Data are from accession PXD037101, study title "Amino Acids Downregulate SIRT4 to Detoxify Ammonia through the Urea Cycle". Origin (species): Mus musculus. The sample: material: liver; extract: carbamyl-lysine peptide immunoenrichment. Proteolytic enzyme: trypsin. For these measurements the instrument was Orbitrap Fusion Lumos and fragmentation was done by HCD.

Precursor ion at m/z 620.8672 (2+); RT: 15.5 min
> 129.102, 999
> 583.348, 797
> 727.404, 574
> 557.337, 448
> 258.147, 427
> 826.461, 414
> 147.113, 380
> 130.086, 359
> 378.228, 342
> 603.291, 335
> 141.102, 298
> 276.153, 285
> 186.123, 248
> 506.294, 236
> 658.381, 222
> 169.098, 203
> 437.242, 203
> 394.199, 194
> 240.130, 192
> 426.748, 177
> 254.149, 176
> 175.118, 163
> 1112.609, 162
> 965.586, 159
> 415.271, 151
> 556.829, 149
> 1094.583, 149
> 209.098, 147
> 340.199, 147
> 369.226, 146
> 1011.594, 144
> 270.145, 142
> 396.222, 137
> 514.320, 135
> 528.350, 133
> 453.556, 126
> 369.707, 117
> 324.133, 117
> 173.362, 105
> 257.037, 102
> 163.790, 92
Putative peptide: KTK[+57.0215]VGSPPLEK (confidence 0.85)
Modified residues: carbamidomethylation on K3
Formula: C55H97N15O17
Calculated mass: 1239.7187 Da
Mass error: +0.9 ppm
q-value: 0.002
Protein's organism: Mus musculus
Peak identities:
  147.113 y(1)
  276.153 y(2)
  583.348 y(5)
  727.404 y(7)
  826.461 y(8)
  1011.594 y(9)
  506.294 y(9)++
  1112.609 y(10)
  556.829 y(10)++
  415.271 b(3)
  658.381 b(6)
  378.228 b(7)++
  426.748 b(8)++
  965.586 b(9)
  129.102 y(1)-H2O
  130.086 y(1)-NH3
  258.147 y(2)-H2O
  369.707 b(7)-NH3++
  437.242 int. PPLE